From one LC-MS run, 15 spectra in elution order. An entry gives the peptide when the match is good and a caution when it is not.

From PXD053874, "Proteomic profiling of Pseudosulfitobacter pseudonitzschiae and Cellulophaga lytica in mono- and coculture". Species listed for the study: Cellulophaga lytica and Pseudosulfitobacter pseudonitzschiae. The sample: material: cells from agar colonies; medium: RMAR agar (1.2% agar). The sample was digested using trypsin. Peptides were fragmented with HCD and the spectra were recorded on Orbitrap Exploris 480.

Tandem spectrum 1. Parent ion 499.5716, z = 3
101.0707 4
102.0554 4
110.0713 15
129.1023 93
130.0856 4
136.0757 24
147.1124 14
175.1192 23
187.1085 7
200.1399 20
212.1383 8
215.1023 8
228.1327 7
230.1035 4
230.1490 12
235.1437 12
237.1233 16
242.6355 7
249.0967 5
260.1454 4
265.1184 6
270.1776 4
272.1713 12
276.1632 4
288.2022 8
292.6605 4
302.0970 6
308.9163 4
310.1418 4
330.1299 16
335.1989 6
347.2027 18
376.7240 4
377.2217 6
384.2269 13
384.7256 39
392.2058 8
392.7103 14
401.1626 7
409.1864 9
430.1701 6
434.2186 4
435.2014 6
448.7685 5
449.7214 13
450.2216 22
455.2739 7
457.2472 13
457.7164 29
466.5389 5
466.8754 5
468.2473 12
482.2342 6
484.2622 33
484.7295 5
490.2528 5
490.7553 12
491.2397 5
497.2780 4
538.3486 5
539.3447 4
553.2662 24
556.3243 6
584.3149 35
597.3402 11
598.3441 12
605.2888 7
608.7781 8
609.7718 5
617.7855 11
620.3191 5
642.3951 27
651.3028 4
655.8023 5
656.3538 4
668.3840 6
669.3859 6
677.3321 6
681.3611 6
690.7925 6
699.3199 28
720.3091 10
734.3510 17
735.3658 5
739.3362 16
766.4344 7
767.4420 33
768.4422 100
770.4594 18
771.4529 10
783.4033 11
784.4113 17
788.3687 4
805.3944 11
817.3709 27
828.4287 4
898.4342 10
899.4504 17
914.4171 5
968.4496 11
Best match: VYEHYQNKMER (very high, 98%)
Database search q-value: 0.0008
Annotated peaks:
ion	m/z
immonium Q	101.0707
immonium E	102.0554
immonium H	110.0713
immonium Y	136.0757
y1	175.1192
a2	235.1437
y3	435.2014
y7^2	484.7295
y8^2	553.2662
y9-H2O^2	608.7781
y9^2	617.7855
y5	677.3321
y10-NH3^2	690.7925
y10^2	699.3199
y6-NH3	788.3687
y6	805.3944
y7	968.4496

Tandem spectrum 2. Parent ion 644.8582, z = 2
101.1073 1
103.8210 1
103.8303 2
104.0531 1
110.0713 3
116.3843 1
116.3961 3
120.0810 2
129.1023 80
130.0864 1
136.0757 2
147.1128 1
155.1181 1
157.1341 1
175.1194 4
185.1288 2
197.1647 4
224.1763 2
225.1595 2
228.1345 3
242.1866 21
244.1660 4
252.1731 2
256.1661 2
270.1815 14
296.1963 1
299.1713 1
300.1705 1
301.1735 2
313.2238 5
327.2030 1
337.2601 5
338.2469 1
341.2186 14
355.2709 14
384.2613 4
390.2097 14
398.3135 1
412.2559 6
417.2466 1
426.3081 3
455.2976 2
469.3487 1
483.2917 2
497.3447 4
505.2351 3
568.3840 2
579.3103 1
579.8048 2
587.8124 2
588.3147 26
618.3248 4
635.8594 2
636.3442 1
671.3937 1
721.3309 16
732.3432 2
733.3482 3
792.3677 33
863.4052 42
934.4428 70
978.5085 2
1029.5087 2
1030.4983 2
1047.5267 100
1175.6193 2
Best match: IKLAAACLDSQR (high, 90%)
Annotated peaks:
ion	m/z
immonium K	101.1073
LA-CO internal	157.1341
y1	175.1194
LA internal	185.1288
b2-H2O	224.1763
b2-NH3	225.1595
b2	242.1866
LAA internal	256.1661
KLA internal	313.2238
LAAA internal	327.2030
b3-H2O	337.2601
b3-NH3	338.2469
b3	355.2709
KLAA internal	384.2613
y3	390.2097
a4	398.3135
b4	426.3081
a5	469.3487
b5	497.3447
y4	505.2351
b6	568.3840
y11-H2O^2	579.3103
y11-NH3^2	579.8048
y11^2	588.3147
y5	618.3248
precursor-NH3^2	636.3442
b7	671.3937
y6	721.3309
y7	792.3677
y8	863.4052
y9	934.4428
y10-H2O	1029.5087
y10-NH3	1030.4983
y10	1047.5267
y11	1175.6193

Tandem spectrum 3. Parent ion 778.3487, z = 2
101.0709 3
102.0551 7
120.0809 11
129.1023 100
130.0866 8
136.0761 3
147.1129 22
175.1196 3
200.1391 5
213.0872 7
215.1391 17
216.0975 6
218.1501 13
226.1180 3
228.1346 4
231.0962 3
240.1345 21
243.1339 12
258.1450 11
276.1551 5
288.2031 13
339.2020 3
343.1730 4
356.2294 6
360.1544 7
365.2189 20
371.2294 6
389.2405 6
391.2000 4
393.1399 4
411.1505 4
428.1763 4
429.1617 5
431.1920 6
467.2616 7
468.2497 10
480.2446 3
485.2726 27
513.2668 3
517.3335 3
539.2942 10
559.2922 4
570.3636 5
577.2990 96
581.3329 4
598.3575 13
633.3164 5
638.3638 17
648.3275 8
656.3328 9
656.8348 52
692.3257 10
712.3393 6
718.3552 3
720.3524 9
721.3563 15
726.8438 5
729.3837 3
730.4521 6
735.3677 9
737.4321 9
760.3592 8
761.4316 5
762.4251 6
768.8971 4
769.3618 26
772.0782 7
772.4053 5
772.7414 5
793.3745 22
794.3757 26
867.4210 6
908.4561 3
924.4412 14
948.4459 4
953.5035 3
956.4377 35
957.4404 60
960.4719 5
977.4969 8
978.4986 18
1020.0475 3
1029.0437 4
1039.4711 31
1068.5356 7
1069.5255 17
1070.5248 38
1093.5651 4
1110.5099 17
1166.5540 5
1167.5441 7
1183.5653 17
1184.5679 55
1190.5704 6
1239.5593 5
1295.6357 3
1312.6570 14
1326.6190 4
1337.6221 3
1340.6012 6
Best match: QSTEAN[Deamidated]GFSTEDLR (high, 90%)
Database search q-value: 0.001
Annotated peaks:
ion	m/z
a1	101.0709
immonium E	102.0551
immonium F	120.0809
y1	175.1196
b2	216.0975
y2	288.2031
b4-H2O	428.1763
b4-NH3	429.1617
y5	633.3164
y6	720.3524
y7	867.4210
y8	924.4412
y9	1039.4711
y10	1110.5099
y11	1239.5593
y12	1340.6012

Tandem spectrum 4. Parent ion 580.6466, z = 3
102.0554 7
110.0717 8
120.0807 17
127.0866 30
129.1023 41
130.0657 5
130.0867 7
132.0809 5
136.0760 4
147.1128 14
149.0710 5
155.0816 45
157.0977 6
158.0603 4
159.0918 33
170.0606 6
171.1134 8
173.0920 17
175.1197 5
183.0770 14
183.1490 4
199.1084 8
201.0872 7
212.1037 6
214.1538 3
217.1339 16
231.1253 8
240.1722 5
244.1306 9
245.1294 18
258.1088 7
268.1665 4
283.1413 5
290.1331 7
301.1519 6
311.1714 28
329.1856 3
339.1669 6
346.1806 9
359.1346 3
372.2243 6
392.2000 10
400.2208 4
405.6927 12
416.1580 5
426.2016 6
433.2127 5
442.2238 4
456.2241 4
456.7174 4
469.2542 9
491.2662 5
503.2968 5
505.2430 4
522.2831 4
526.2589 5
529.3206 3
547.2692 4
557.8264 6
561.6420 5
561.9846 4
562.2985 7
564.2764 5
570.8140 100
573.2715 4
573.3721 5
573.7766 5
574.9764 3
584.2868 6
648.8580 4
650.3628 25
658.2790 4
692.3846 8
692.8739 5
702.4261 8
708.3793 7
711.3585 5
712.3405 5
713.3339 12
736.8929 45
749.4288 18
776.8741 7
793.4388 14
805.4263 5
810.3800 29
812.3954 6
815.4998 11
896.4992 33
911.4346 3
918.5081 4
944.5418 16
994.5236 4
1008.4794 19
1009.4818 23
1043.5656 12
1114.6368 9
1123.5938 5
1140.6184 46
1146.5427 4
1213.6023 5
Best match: GPIGDWGLEIEKNAIK (high, 90%)
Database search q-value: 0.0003
Annotated peaks:
ion	m/z
immonium E	102.0554
a2	127.0866
y1-H2O	129.1023
y1-NH3	130.0867
y1	147.1128
b2	155.0816
immonium W	159.0918
a3	240.1722
b3	268.1665
GDW internal	359.1346
GDWG internal	416.1580
y9^2	529.3206
y10^2	557.8264
y15^3	561.6420
y5	573.3721
precursor-NH3^3	574.9764
y12^2	708.3793
y13^2	736.8929
y14^2	793.4388
y7	815.4998
y8	944.5418
y10	1114.6368

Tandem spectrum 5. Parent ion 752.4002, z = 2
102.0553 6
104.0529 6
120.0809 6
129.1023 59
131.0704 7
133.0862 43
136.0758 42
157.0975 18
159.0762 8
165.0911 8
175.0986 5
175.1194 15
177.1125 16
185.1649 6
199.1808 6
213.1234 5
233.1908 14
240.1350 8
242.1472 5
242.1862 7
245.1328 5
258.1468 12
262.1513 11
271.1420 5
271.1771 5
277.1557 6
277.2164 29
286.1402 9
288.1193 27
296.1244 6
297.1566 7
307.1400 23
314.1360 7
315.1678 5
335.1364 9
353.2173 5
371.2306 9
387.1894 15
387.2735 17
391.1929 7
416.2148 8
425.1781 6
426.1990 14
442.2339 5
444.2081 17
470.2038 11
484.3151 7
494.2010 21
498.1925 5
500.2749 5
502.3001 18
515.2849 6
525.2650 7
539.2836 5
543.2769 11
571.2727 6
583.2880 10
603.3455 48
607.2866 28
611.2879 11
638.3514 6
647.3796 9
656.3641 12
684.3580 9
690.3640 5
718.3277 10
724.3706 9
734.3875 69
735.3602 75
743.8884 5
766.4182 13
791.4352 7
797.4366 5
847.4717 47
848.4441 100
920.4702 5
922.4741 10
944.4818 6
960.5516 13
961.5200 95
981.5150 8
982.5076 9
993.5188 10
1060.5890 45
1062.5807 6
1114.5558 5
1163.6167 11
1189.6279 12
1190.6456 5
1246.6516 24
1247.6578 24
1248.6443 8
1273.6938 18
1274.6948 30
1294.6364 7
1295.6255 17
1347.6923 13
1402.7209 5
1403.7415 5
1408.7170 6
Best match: GVTGEVLLQLCESR (high, 90%)
Annotated peaks:
ion	m/z
immonium E	102.0553
a2	129.1023
b2	157.0975
y1	175.1194
b3-H2O	240.1350
b3	258.1468
y2	262.1513
GEV internal	286.1402
TGE internal	288.1193
b4-H2O	297.1566
b4	315.1678
VTGE internal	387.1894
y3	391.1929
a5	416.2148
b5-H2O	426.1990
b5	444.2081
y4	494.2010
a6	515.2849
b6-H2O	525.2650
b6	543.2769
y5	607.2866
b7-H2O	638.3514
b7	656.3641
y6-NH3	718.3277
precursor-NH3^2	743.8884
y7	848.4441
y8-NH3	944.4818
y8	961.5200
y9	1060.5890
y10	1189.6279
y11	1246.6516
y11 M+1	1247.6578
y12	1347.6923

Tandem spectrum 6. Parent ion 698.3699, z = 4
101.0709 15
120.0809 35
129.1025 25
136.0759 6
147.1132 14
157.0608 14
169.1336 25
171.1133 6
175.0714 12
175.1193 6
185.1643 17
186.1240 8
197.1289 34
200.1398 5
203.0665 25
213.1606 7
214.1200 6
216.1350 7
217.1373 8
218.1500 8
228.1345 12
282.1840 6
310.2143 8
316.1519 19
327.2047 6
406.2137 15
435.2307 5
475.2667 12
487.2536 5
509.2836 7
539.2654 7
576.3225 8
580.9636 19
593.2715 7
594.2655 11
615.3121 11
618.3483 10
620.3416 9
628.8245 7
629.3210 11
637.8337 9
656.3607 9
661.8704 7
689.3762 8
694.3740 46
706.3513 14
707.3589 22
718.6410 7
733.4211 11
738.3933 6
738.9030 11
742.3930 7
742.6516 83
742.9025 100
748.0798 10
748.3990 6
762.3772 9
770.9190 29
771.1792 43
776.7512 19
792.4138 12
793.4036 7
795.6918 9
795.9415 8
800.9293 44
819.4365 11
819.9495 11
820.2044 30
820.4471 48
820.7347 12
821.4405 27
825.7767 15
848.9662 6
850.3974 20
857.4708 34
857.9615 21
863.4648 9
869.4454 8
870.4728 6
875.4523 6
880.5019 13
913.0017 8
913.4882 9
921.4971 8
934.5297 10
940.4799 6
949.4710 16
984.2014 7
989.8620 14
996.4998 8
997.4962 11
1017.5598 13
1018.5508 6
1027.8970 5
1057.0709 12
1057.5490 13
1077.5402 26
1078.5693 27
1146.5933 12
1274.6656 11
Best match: SDLFSKGDVQLNVLQEHFLTIGMAK (very high, 99%)
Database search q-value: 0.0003
Annotated peaks:
ion	m/z
immonium Q	101.0709
immonium F	120.0809
y1-H2O	129.1025
y1	147.1132
a2	175.0714
y2-H2O	200.1398
b2	203.0665
y2	218.1500
b3	316.1519
LNV internal	327.2047
y4	406.2137
y9^2	509.2836
b10^2	539.2654
y6	620.3416
y11-H2O^2	628.8245
y11-NH3^2	629.3210
y11^2	637.8337
y12^2	694.3740
y7	733.4211
y21^3	776.7512
y14-NH3^2	792.4138
y14^2	800.9293
y22^3	825.7767
y15-NH3^2	848.9662
b8	850.3974
y15^2	857.4708
y23^3	863.4648
y8	880.5019
y16-NH3^2	913.0017
y16^2	921.4971
b9	949.4710
y9	1017.5598
y19^2	1057.0709
b10	1077.5402
y10	1146.5933
y11	1274.6656

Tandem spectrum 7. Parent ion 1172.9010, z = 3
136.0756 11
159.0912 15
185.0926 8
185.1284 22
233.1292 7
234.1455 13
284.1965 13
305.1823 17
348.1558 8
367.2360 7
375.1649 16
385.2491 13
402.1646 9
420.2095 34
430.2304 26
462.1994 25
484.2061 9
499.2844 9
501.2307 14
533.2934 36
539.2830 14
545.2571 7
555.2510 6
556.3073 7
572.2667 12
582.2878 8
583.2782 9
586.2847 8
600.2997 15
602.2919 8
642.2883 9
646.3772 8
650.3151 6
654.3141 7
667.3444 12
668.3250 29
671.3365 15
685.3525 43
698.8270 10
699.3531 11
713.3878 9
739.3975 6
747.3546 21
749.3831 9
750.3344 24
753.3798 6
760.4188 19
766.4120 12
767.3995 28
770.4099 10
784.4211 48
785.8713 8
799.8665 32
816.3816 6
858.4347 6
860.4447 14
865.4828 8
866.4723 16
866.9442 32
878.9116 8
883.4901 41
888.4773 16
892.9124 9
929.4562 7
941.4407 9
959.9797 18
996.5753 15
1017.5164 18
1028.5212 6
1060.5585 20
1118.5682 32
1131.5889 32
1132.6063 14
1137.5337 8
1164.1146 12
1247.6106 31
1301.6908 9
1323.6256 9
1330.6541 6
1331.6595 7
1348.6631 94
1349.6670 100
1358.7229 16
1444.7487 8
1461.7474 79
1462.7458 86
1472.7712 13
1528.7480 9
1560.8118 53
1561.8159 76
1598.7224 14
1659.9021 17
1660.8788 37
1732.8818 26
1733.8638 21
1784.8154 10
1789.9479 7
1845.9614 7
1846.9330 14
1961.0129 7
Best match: SPYNPISNSGHEICVWPYNGGIASLITTDGPEK (high, 90%)
Annotated peaks:
ion	m/z
immonium Y	136.0756
immonium W	159.0912
b2	185.0926
b3	348.1558
PYN internal	375.1649
y4	430.2304
b4	462.1994
y5	545.2571
PYNGGI internal	602.2919
b12^2	642.2883
b13^2	698.8270
y7	747.3546
b14^2	750.3344
b15^2	799.8665
y17-NH3^2	858.4347
y8	860.4447
y17^2	866.9442
b16^2	892.9124
b17^2	941.4407
y18^2	959.9797
y10	1060.5585
y11	1131.5889
y13	1301.6908
y14	1358.7229
y15	1472.7712
b15	1598.7224
y17	1732.8818
b16	1784.8154

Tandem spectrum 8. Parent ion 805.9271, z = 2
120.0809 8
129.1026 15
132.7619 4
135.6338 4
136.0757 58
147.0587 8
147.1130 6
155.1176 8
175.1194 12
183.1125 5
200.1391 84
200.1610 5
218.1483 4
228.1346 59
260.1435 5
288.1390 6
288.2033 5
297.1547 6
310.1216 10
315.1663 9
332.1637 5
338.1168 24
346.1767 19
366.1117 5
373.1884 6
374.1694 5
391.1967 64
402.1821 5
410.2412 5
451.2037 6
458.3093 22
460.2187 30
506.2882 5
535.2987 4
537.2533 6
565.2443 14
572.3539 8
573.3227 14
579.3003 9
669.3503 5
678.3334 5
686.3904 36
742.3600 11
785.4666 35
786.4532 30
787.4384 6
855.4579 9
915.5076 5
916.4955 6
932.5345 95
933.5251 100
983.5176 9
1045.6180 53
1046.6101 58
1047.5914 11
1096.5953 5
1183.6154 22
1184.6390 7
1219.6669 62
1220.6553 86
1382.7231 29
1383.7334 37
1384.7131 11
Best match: NLYC[+71.0371]IFVNNGLLR isolated at M+1 (high, 85%)
Annotated peaks:
ion	m/z
immonium F	120.0809
immonium Y	136.0757
y1	175.1194
a2	200.1391
b2	228.1346
C[+71.0371]I-CO internal	260.1435
C[+71.0371]I internal	288.1390
y2	288.2033
YC[+71.0371]-CO internal	310.1216
YC[+71.0371] internal	338.1168
b3-H2O	373.1884
b3-NH3	374.1694
b3	391.1967
LYC[+71.0371] internal	451.2037
y4	458.3093
a4	537.2533
b4	565.2443
y5	572.3539
b5	678.3334
y6	686.3904
y7	785.4666
y8-NH3	915.5076
y8	932.5345
y9	1045.6180
y10	1219.6669
y11	1382.7231
y11 M+1	1383.7334

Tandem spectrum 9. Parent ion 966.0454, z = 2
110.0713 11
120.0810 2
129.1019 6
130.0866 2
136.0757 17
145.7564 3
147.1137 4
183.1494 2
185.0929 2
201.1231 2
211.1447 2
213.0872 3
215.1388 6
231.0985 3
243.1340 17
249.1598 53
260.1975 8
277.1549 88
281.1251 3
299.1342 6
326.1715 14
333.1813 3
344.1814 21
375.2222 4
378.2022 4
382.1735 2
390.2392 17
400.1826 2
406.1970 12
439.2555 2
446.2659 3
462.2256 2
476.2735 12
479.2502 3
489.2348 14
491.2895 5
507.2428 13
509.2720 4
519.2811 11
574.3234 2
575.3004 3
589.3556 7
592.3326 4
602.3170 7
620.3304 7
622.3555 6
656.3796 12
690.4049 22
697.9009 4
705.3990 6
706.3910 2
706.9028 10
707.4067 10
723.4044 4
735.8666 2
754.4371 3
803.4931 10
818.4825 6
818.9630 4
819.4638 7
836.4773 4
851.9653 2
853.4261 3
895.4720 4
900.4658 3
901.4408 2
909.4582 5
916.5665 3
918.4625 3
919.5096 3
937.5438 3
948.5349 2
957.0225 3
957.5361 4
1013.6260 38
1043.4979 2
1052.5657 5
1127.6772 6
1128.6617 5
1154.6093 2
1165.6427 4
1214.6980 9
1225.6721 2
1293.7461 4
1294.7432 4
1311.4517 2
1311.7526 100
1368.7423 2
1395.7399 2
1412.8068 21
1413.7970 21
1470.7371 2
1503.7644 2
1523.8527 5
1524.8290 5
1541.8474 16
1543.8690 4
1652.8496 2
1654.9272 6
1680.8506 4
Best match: IYIETPSNPLLTITDLK (very high, 99%)
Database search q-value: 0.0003
Annotated peaks:
ion	m/z
y1-H2O	129.1019
y1-NH3	130.0866
immonium Y	136.0757
y1	147.1137
PL-CO internal	183.1494
PS internal	185.0929
PL internal	211.1447
ET-H2O internal	213.0872
LT internal	215.1388
ET internal	231.0985
IE internal	243.1340
a2	249.1598
y2	260.1975
b2	277.1549
PSN-H2O internal	281.1251
PSN internal	299.1342
IET-H2O internal	326.1715
IET internal	344.1814
y3	375.2222
b3	390.2392
TPSN internal	400.1826
YIE internal	406.1970
y4	476.2735
a4	491.2895
YIET internal	507.2428
PSNPL internal	509.2720
b4	519.2811
y5	589.3556
a5	592.3326
b5-H2O	602.3170
b5	620.3304
PSNPLL internal	622.3555
y12^2	656.3796
y6	690.4049
y13-H2O^2	697.9009
y13^2	706.9028
y13^2 M+1	707.4067
y7	803.4931
y15-H2O^2	818.9630
y15-NH3^2	819.4638
b8-NH3	901.4408
y8	916.5665
b8	918.4625
precursor-NH3^2	957.5361
y9	1013.6260
y10	1127.6772
y11	1214.6980
y12-H2O	1293.7461
y12-NH3	1294.7432
y12	1311.7526
y13	1412.8068
y14-H2O	1523.8527
y14-NH3	1524.8290
y14	1541.8474
y15	1654.9272

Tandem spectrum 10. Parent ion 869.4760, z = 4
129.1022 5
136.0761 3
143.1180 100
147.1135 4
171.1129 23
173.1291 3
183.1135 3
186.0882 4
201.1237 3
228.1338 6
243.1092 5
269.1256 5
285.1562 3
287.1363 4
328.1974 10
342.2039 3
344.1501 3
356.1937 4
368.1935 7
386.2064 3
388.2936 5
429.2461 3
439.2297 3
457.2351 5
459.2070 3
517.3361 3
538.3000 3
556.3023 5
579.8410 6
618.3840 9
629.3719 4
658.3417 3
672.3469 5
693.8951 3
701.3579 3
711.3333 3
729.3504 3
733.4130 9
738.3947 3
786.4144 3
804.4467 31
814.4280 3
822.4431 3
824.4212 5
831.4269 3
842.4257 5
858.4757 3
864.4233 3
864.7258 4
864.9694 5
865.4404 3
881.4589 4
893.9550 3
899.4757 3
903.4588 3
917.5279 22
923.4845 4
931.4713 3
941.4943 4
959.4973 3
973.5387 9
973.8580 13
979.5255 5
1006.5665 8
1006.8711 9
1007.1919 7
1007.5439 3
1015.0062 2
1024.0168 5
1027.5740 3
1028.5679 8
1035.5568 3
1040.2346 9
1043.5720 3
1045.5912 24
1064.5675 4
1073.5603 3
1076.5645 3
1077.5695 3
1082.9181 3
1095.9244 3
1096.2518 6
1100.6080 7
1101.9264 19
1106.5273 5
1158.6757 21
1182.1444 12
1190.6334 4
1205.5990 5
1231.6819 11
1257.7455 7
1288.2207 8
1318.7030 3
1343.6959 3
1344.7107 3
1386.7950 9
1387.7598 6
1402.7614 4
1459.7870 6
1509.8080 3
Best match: GIGGATVDDLLVYNKELSEIEVLQIADTEKLK isolated at M+1 (very high, 99%)
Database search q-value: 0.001
Annotated peaks:
ion	m/z
y1-H2O	129.1022
immonium Y	136.0761
a2	143.1180
y1	147.1135
b2	171.1129
TV-CO internal	173.1291
TV-H2O internal	183.1135
GGA internal	186.0882
TV internal	201.1237
b3	228.1338
b4	285.1562
GGAT internal	287.1363
a5	328.1974
DLL internal	342.2039
b5	356.1937
y3	388.2936
a6	429.2461
b6-H2O	439.2297
b6	457.2351
ELSE internal	459.2070
y4	517.3361
b7-H2O	538.3000
b7	556.3023
y10^2	579.8410
y5	618.3840
y11^2	629.3719
y12^2	693.8951
y6	733.4130
y7	804.4467
b16-H2O^2	814.4280
y15^2	858.4757
precursor-H2O^4	864.7258
precursor-NH3^4	864.9694
y8	917.5279
b18^2	923.4845
y25^3	973.5387
y9-H2O	1027.5740
y9-NH3	1028.5679
b20-H2O^2	1035.5568
y27^3	1040.2346
y9	1045.5912
y29^3	1082.9181
y19^2	1100.6080
y30^3	1101.9264
y10	1158.6757
y20^2	1182.1444
y21^2	1231.6819
y11	1257.7455
y22^2	1288.2207
y12	1386.7950
y25^2	1459.7870

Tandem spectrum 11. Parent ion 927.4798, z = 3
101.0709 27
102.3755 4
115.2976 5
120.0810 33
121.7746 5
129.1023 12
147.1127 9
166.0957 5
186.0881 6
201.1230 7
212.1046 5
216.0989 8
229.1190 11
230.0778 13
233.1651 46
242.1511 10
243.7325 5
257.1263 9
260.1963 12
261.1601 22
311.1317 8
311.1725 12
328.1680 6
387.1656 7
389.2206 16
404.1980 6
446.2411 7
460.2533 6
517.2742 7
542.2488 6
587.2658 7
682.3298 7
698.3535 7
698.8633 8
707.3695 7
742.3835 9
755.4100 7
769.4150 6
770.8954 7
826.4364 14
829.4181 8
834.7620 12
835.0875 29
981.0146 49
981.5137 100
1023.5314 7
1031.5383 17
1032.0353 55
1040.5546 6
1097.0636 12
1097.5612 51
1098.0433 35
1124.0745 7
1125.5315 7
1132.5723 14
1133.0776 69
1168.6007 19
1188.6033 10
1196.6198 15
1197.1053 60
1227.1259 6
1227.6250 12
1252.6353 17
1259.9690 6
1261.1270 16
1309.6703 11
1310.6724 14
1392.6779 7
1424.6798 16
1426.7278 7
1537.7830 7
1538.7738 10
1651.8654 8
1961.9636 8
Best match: FLQGAAMTPNVLIDALC[+71.0371]NRYEELK (high, 90%)
Annotated peaks:
ion	m/z
immonium Q	101.0709
immonium F	120.0810
y1-H2O	129.1023
y1	147.1127
a2	233.1651
QGA internal	257.1263
y2	260.1963
b2	261.1601
PNV internal	311.1725
b3	389.2206
b4	446.2411
b5	517.2742
y16^2	981.0146
y16^2 M+1	981.5137
y17^2	1031.5383
y18^2	1097.0636
y19-NH3^2	1124.0745
y8	1125.5315
y19^2	1132.5723
y21^2	1196.6198
b22^2	1261.1270
y10	1309.6703
y10 M+1	1310.6724
y11	1424.6798
y12	1537.7830
y12 M+1	1538.7738

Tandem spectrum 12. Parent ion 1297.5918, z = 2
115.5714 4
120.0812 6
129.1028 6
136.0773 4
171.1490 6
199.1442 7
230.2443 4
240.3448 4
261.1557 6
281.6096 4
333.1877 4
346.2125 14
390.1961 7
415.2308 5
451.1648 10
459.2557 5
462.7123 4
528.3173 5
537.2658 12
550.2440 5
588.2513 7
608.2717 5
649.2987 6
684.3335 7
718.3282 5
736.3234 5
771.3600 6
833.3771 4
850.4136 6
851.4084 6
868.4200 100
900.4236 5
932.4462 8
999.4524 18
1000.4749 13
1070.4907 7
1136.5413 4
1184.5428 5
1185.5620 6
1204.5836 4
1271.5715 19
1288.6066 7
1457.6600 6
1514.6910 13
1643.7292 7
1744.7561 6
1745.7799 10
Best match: VVFMGN[Deamidated]SITEGWSNAMPSFFENK isolated at M+1 (high, 90%)
Annotated peaks:
ion	m/z
immonium F	120.0812
y1-H2O	129.1028
a2	171.1490
b2	199.1442
y2	261.1557
b3	346.2125
y3	390.1961
FMGN[Deamidated] internal	451.1648
y4	537.2658
PSFFE internal	608.2717
b6	649.2987
y5	684.3335
b7-H2O	718.3282
b7	736.3234
y6	771.3600
y7-H2O	850.4136
y7-NH3	851.4084
y7	868.4200
b9-H2O	932.4462
y8	999.4524
y9	1070.4907
b11	1136.5413
y10	1184.5428
y11	1271.5715
y12	1457.6600
y13	1514.6910
y14	1643.7292
y15	1744.7561

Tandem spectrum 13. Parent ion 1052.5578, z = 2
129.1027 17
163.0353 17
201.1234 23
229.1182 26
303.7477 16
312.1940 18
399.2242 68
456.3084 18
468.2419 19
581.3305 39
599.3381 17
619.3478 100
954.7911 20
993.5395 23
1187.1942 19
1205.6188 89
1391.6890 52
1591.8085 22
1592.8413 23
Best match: DIIGLSLGEPDFNIPDFIK isolated at M+1 (high, 90%)
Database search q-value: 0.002
Annotated peaks:
ion	m/z
y1-H2O	129.1027
a2	201.1234
b2	229.1182
b4	399.2242
b6-H2O	581.3305
b6	599.3381
y5	619.3478
y8	993.5395
y10	1205.6188
y12	1391.6890
y14	1591.8085

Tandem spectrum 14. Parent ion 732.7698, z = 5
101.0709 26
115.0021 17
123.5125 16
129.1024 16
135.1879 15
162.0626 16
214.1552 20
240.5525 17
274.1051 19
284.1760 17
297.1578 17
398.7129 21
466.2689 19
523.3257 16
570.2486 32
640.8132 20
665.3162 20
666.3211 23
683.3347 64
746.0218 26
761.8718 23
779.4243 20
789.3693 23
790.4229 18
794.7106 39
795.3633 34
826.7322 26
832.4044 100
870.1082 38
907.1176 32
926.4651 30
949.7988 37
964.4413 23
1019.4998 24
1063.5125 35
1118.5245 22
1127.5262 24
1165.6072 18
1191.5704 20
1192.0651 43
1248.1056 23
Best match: N[Deamidated]GTPAQILQQILEQSWTLDKDDKDMIVMYHK (high, 85%)
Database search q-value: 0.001
Annotated peaks:
ion	m/z
immonium Q	101.0709
y1-H2O	129.1024
b3	274.1051
y2	284.1760
PAQ internal	297.1578
PAQIL internal	523.3257
b6	570.2486
b7-H2O	665.3162
b7-NH3	666.3211
b7	683.3347
y12^2	761.8718
y6	790.4229
y19^3	794.7106
y20^3	832.4044
y21^3	870.1082
y15^2	926.4651
y16^2	1019.4998
y18-NH3^2	1118.5245
b11	1165.6072
y19^2	1191.5704
y19^2 M+1	1192.0651
y20^2	1248.1056

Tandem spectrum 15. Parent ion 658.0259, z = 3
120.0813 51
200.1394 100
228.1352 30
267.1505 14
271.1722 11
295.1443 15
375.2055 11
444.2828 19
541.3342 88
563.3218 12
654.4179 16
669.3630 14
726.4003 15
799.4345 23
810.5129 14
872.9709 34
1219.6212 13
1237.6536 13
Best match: NIFFLTADAFGVLPPISK with a sodium ion in place of a proton (+21.982 Da) (unlocalised) (low, 40%)
Annotated peaks:
ion	m/z
immonium F	120.0813
a2	200.1394
b2	228.1352
FF-CO internal	267.1505
y5^2	271.1722
FF internal	295.1443
b3	375.2055
y4	444.2828
y5	541.3342
y6	654.4179
y13^2	669.3630
y15^2	799.4345
y8	810.5129
y16^2	872.9709
y12-NH3	1219.6212